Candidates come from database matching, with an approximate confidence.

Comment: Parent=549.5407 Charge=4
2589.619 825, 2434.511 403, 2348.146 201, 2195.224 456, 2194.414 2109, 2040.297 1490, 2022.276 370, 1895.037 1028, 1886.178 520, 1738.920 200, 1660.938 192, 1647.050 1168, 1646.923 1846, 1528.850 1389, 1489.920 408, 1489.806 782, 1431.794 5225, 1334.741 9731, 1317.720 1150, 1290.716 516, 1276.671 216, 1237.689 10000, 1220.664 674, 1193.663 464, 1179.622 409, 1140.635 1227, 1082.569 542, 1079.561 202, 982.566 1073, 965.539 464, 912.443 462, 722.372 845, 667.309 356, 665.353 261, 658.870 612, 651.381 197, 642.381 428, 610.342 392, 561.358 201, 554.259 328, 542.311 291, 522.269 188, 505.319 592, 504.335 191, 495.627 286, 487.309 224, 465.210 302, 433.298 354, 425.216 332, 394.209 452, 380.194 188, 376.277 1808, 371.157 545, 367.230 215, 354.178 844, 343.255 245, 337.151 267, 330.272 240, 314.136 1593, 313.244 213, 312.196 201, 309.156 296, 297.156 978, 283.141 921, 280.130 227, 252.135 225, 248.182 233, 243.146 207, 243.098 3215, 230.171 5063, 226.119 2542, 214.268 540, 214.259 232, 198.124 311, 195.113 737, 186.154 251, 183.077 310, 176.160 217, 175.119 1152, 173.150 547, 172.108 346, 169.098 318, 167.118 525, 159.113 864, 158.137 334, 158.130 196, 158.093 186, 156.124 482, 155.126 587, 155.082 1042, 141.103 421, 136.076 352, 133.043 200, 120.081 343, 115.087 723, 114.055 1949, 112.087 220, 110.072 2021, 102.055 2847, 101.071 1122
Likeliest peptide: [Acetyl]-AEAGPQAPPPPGTPSRHEK[TMT6plex] (0.99)
Modifications: acetylation on the N-terminus and a TMT 6/10/11-plex tag on K19; Elemental formula: C93[13C]4H152N27[15N]O30; Precursor error: +0.1 ppm; Bond coverage: 14 of 18; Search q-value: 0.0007; Source protein: Transcription factor E2F4 (E2F4, Q16254); Species: Homo sapiens; Observed mass: 2194.134 Da
Assigned peaks: 1237.69 y9, 1334.74 y10, 1431.79 y11, 230.17 cleaved tag, 243.10 b2, 102.06 imm. E, 226.12 int. PQ, 110.07 imm. H, 114.06 b1, 376.28 y1, 314.14 b3, 1528.85 y12, 1140.64 y8, 1317.72 y10-NH3, 101.07 imm. Q, 982.57 y6, 155.08 int. GP, 297.16 int. PQA, 283.14 int. GPQ, 354.18 int. AGPQ, 195.11 int. PP, 1220.66 y9-NH3, 658.87 y10-H2O(2+), 505.32 y2, 371.16 b4, 167.12 int. PP-CO, 965.54 y6-NH3, 394.21 int. PQAP, 642.38 y3, 141.10 int. AP-CO, 610.34 y9-H2O(2+), 667.31 b7, 169.10 int. AP, 198.12 int. PQ-CO, 542.31 y7(2+), 252.14 int. PPG, 487.31 y2-H2O, 112.09 imm. R-NH3

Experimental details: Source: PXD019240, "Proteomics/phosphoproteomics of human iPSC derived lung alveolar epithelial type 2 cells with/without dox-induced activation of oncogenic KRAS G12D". Species sampled: Homo sapiens. Sample details: strain: iPSC line with NKX2-1 GFP and SFTPC tdTomato reporters; material: iPSC-derived alveolar epithelial type 2 cells; genotype: doxycycline-inducible KRAS G12D in AAVS1; extract: whole proteome; tmt mix: doxycycline vs vehicle. Proteins were cut into peptides with trypsin. Instrument | Q Exactive HF-X. These are deconvoluted peaks, so an ion of higher charge, the precursor included, can appear at its 1+ m/z.